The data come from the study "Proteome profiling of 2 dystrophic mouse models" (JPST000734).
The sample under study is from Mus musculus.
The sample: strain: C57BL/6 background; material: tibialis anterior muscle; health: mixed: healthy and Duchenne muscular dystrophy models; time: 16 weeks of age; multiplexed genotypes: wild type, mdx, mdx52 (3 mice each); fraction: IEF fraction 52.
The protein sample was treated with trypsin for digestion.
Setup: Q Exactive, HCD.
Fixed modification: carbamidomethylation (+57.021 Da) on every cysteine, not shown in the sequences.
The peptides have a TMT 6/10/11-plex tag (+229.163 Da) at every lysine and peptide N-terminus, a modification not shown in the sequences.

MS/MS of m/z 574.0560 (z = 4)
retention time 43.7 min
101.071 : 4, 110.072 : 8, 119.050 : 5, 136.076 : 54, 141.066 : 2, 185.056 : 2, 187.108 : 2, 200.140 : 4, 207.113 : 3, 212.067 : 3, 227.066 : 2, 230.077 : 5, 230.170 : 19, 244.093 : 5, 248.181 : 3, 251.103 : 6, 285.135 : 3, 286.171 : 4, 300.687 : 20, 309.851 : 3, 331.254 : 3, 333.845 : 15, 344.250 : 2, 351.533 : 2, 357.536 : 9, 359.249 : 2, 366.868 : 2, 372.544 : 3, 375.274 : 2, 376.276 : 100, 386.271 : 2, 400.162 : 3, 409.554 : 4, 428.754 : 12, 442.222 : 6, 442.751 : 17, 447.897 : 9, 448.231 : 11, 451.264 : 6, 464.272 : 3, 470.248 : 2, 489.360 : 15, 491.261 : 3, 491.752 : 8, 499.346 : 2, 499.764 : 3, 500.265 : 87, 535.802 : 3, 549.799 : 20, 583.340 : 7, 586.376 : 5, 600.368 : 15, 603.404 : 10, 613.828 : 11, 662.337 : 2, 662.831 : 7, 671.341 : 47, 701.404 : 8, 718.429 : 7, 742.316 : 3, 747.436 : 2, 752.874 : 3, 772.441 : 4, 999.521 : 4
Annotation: y1 = 376.276, y2 = 489.360, y3 = 603.404, y4 = 718.429, b1 = 386.271, b3 = 600.368, b3++ = 300.687, b4 = 747.436, b5++ = 442.751, b6 = 999.521, b6++ = 500.265, b6+++ = 333.845, b7++ = 549.799, b7+++ = 366.868, b8++ = 613.828, b8+++ = 409.554, b9++ = 671.341, b9+++ = 447.897, b10++ = 752.874, y1-NH3 = 359.249, y3-NH3 = 586.376, y4-NH3 = 701.404, y5-NH3 = 772.441, b3-NH3 = 583.340, b6-H2O++ = 491.261, b6-NH3++ = 491.752, b9-H2O++ = 662.337, b9-NH3++ = 662.831, internal DN = 230.077, internal QD = 244.093, internal FH = 285.135, internal DFH = 400.162, Imm-Q = 101.071, Imm-H = 110.072, Imm-Y = 136.076, intact tag = 230.170, b9+++ M+1 = 448.231
Possible sequences:
#1 RVDFHDVQDYADNIK [0.99]
Modifications: only the fixed ones | Mass error: +1.9 ppm | Matched intensity: 84% | Backbone bonds with an ion: 13 of 14 | Taxon: Mus musculus | Measured neutral mass: 2292.195 Da